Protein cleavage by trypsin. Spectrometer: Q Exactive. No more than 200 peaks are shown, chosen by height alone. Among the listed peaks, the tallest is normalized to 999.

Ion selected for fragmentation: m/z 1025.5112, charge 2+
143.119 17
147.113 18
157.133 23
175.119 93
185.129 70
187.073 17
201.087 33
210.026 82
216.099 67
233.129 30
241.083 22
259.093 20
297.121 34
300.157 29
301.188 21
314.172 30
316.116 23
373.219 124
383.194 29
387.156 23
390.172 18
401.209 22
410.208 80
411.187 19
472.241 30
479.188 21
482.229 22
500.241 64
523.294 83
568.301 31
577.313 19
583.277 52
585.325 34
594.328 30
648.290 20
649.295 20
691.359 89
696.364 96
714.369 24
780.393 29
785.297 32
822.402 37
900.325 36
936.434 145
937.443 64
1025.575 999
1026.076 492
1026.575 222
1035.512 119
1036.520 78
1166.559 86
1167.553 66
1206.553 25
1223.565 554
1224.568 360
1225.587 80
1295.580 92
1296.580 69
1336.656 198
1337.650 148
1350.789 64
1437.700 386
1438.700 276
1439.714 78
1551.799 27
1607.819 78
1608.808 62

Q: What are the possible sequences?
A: LAEEGITLGMVNMGGGFPTR (firm)

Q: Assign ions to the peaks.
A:
157.13  a2
175.12  y1
185.13  b2
187.07  internal EG
201.09  internal AE
241.08  internal EE-18
259.09  internal EE
300.16  internal EGI
314.17  b3
316.12  internal EEG
373.22  y3
472.24  a5
482.23  b5-18
500.24  b5
577.31  y5
691.36  y7
696.36  b7-18
714.37  b7
822.40  y8
936.43  y9
937.44  y9 isotope
1035.51  y10
1036.52  y10 isotope
1166.56  y11
1167.55  y11 isotope
1206.55  y12-17
1223.57  y12
1224.57  y12 isotope
1336.66  y13
1337.65  y13 isotope
1437.70  y14
1438.70  y14 isotope
1439.71  y14 2nd isotope
1607.82  y16

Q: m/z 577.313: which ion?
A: It is y5 at m/z 577.313: the last 5 residues (GFPTR), charge 1+.

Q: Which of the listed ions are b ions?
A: b2, b3, b5 and b7.

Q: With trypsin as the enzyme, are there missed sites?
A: The peptide contains none.